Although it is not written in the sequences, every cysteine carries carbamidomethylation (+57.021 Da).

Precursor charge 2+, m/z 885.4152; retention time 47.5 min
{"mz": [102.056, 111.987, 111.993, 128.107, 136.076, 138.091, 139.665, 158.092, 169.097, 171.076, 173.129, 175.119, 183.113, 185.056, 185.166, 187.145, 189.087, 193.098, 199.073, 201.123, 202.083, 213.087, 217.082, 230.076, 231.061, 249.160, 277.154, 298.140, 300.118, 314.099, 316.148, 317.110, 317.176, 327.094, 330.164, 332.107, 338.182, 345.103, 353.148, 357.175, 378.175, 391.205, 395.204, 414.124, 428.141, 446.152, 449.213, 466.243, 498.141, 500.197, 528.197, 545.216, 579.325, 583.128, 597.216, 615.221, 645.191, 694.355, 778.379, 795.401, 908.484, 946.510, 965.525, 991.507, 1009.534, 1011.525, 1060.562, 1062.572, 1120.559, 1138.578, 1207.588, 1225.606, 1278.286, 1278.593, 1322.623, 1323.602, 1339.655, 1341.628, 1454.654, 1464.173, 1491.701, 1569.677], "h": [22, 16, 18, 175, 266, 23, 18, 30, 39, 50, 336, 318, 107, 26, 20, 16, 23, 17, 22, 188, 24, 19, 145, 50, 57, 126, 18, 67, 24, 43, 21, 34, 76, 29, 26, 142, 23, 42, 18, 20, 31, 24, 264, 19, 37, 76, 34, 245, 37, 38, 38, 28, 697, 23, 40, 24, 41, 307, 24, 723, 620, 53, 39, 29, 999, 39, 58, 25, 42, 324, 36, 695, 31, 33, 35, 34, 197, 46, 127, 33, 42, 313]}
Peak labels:
175.119 y1+
338.182 y2+
395.204 y3+
466.243 y4+
579.325 y5+
694.355 y6+
795.401 y7+
908.484 y8+
1009.534 y9+
1138.578 y10+
1225.606 y11+
1339.655 y12+
201.123 b2+
316.148 b3+
545.216 b5+
158.092 y1-NH3+
378.175 y3-NH3+
449.213 y4-NH3+
778.379 y7-NH3+
991.507 y9-H2O+
1120.559 y10-H2O+
1207.588 y11-H2O+
1322.623 y12-NH3+
183.113 b2-H2O+
298.140 b3-H2O+
528.197 b5-NH3+
615.221 b6-NH3+
173.129 a2+
189.087 int. TD-CO
199.073 int. TD-H2O
202.083 int. NS
217.082 int. TD
230.076 int. DN
231.061 int. DD
314.099 int. TDD-H2O
317.110 int. DNS
330.164 int. LTD
332.107 int. TDD
345.103 int. DDN
357.175 int. DLAG
446.152 int. TDDN
102.056 E immonium
136.076 Y immonium
Best candidate: VTDDNSETLTDLAGYR - secure, 99%
Formula: C73H116N20O31
Calculated mass: 1768.8115 Da
Precursor mass error: +2.4 ppm
Share of listed intensity explained: 80%
Cleavages seen: 14 of 15
Neutral mass: 1768.816 Da
Order not fixed by the main ion series: V1-T2

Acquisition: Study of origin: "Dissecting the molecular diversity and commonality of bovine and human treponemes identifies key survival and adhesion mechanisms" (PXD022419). Recorded for this sample: organism: Treponema pedis; material: cell pellet. The enzyme used for digestion was trypsin. Tandem mass spectra were obtained on Q Exactive.